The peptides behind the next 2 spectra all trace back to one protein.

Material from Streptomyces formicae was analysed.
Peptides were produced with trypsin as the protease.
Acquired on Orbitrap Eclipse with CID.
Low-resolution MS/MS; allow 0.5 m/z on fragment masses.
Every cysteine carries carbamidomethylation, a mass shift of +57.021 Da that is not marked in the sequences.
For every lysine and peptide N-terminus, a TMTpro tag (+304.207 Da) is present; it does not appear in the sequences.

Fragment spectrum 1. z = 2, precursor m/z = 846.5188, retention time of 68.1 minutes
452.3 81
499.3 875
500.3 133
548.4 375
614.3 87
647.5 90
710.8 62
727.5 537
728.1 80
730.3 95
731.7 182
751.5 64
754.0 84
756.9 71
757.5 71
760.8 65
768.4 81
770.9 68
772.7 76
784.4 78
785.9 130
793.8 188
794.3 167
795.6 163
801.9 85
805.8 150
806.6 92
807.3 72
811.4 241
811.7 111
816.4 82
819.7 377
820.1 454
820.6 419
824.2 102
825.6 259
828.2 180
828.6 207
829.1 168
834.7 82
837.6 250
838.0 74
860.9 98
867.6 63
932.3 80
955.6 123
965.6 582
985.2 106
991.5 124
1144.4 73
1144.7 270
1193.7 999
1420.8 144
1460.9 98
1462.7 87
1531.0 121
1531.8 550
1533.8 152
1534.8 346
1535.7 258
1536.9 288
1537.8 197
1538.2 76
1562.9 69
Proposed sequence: KLDIDLNPR
Assignment confidence: 99%
Peak assignments: 499.3 y4, 500.3 y4 13C, 614.3 y5, 727.5 y6, 837.6 prec-18^2+, 955.6 y8, 965.6 b3, 1193.7 b5, 1420.8 b7

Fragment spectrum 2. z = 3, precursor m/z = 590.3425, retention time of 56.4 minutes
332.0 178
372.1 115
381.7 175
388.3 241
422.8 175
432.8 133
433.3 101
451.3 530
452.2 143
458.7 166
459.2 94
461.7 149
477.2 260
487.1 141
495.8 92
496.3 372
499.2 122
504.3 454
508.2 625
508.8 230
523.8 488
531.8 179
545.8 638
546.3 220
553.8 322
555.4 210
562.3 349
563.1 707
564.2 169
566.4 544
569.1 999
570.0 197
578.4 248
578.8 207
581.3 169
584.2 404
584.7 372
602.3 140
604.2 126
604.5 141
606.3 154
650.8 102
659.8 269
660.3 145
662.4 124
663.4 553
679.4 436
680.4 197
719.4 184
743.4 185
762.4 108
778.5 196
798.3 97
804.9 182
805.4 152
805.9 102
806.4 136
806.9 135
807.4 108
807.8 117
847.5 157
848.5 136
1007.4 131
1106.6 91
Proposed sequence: STLHTM(+15.99)VLDK
Assignment confidence: 99%
Peak assignments: 422.8 b5^2+, 433.3 y1-18, 451.3 y1, 452.2 y1 13C, 496.3 b6^2+, 545.8 b7^2+, 566.4 y2, 578.4 a3, 584.7 prec-18^3+, 602.3 b8^2+, 606.3 b3, 659.8 b9^2+, 662.4 y3-17, 679.4 y3, 680.4 y3 13C, 743.4 b4, 778.5 y4

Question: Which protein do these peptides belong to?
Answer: Putative lipoprotein (KY5_3299c, A0A291Q9Z6).

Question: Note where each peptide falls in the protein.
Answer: STLHTMVLDK (81-90), KLDIDLNPR (180-188).

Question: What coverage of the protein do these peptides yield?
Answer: In residues: 19 of 222, or 9%.